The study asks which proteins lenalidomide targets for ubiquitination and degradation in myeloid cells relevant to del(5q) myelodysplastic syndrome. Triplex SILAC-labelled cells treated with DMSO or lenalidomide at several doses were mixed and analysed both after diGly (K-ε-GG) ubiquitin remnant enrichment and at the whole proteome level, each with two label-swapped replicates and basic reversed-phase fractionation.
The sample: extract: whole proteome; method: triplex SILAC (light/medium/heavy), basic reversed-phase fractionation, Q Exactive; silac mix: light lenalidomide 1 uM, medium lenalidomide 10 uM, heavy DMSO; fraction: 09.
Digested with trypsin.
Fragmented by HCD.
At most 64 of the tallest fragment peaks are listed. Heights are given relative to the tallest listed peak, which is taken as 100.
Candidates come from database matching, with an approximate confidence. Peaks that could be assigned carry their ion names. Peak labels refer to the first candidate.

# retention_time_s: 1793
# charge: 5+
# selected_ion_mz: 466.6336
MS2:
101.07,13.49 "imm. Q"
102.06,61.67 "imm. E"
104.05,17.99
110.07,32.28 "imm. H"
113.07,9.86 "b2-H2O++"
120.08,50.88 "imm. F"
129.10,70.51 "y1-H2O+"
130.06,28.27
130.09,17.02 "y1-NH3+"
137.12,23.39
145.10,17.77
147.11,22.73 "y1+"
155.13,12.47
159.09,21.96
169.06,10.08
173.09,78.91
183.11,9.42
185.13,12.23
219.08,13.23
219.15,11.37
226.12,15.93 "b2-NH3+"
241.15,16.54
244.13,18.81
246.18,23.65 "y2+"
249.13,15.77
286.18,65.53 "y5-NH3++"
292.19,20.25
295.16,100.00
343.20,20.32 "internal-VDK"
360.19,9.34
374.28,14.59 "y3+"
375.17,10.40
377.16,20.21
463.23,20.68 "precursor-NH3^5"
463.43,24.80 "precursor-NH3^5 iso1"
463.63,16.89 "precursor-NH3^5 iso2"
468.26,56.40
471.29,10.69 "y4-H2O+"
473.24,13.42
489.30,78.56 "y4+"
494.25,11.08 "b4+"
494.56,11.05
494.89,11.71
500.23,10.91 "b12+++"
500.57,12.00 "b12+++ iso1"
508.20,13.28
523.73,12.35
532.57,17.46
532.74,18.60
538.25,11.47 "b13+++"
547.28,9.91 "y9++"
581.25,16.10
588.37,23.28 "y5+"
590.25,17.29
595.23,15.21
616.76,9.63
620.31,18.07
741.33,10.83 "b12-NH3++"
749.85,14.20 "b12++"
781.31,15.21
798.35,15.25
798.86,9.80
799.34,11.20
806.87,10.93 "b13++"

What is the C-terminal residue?
Lysine (K).

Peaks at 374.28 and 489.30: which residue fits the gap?
The distance between the peaks is 115.02, which fits the residue mass of aspartate (D), 115.03.

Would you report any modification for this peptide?
Negative.

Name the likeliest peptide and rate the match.
KNNHQEDKIEFDNEVDKVK
Estimated probability: 99%

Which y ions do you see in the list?
y1, y2, y3, y4, y5 and y9.

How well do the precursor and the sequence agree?
The m/z should be 466.6342 in theory, so the error is -1.3 ppm.

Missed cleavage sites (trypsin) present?
Number missed: 3, directly after K1, K8 and K17.

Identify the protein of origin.
Receptor-type tyrosine-protein phosphatase C (PTPRC, P08575), residues 1238 to 1256.